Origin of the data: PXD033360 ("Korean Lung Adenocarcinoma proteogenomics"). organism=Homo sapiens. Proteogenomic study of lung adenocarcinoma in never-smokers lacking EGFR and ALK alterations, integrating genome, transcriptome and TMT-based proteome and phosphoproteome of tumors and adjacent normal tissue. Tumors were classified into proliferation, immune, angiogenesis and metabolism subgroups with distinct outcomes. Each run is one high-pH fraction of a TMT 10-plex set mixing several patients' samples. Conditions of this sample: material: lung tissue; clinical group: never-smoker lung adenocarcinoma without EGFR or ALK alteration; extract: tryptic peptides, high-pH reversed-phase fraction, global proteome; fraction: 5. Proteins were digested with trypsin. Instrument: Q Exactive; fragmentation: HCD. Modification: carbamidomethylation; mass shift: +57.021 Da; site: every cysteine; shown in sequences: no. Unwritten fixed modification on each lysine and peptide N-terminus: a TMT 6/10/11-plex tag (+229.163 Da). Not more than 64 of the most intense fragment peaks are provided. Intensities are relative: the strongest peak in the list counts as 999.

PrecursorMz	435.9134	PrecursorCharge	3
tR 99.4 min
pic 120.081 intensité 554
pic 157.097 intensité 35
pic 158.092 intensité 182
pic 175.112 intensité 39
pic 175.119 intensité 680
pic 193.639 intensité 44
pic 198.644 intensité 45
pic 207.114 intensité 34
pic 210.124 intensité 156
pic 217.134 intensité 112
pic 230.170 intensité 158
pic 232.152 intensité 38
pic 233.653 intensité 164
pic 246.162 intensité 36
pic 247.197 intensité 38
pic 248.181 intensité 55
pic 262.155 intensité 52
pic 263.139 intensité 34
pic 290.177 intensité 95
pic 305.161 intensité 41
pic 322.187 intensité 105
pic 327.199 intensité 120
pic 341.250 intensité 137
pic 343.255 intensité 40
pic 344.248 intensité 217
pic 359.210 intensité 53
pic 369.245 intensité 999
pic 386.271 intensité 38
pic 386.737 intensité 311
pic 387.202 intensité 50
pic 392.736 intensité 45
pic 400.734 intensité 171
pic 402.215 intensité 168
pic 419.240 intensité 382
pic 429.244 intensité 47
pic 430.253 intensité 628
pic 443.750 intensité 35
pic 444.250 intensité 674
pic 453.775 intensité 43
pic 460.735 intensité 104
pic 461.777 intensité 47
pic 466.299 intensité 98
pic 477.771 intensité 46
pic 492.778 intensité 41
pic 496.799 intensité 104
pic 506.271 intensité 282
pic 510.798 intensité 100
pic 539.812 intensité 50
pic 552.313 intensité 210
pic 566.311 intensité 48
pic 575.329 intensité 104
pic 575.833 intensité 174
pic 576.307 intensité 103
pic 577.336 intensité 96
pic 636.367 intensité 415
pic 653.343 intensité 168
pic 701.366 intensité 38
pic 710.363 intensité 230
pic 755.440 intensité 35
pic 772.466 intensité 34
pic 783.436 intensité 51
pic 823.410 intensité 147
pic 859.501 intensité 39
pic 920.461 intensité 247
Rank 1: AVRM(+15.99)PSPFR (80%)
Observed mass: 1304.718 Da
Assignments: 175.119 (y1), 322.187 (y2), 419.240 (y3), 210.124 (y3 2+), 506.271 (y4), 400.734 (b5 2+), 444.250 (b6 2+), 492.778 (b7 2+), 566.311 (b8 2+), 158.092 (y1-NH3), 305.161 (y2-NH3), 402.215 (y3-NH3), 783.436 (b5-NH3), 120.081 (imm(F)), 230.170 (intact tag)